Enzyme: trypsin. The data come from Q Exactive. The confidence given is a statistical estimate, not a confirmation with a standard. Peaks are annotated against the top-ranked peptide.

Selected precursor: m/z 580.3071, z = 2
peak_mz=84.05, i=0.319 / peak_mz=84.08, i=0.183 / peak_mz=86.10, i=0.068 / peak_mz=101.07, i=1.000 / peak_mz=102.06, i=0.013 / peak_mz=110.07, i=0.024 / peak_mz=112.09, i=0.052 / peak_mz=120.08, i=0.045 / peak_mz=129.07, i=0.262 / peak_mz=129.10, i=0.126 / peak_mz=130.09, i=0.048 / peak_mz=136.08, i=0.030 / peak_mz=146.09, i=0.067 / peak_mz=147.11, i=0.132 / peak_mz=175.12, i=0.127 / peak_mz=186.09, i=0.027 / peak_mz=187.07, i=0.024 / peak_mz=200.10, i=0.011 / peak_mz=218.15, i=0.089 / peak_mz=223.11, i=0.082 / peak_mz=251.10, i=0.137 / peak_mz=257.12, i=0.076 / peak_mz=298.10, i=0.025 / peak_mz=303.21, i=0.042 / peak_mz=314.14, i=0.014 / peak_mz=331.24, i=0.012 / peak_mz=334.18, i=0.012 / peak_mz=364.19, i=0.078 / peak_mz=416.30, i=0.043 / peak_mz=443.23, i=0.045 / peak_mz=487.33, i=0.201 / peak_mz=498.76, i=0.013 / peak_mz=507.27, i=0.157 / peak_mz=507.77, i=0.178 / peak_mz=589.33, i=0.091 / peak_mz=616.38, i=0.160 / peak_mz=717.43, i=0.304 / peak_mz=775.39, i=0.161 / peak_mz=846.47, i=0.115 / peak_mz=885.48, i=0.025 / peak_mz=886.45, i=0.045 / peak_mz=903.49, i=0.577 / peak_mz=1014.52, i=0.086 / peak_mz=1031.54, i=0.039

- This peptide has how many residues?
  Peptide length = 11 residues.

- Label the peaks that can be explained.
  147.11 → y1
303.21 → y2
416.30 → y3
487.33 → y4
616.38 → y5
717.43 → y6
846.47 → y7
903.49 → y8
1031.54 → y9
129.07 → b2
257.12 → b3
314.14 → b4
129.10 → y1-H2O
130.09 → y1-NH3
885.48 → y8-H2O
886.45 → y8-NH3
1014.52 → y9-NH3
507.27 → y9-H2O++
507.77 → y9-NH3++
101.07 → a2
186.09 → internal QG
187.07 → internal GE
200.10 → internal AQ
84.05 → E-H2O immonium
84.08 → K-NH3 immonium
86.10 → L/I immonium
102.06 → E immonium
112.09 → R-NH3 immonium

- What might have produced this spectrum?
  GAQGETEALRK - near certain, 99%

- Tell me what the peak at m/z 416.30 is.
  m/z 416.30 corresponds to y3, i.e. the last 3 residues (LRK), charge 1+.

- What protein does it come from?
  Prolamin-like domain-containing protein (AN1_LOCUS24443, A0A654G7U9), residues 172 to 182 (shared; other genes: 5).

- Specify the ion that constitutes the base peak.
  The peak at m/z 101.07 belongs to a2, i.e. the first 2 residues (GA), charge 1+, minus CO.

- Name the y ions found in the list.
  y1, y2, y3, y4, y5, y6, y7, y8 and y9.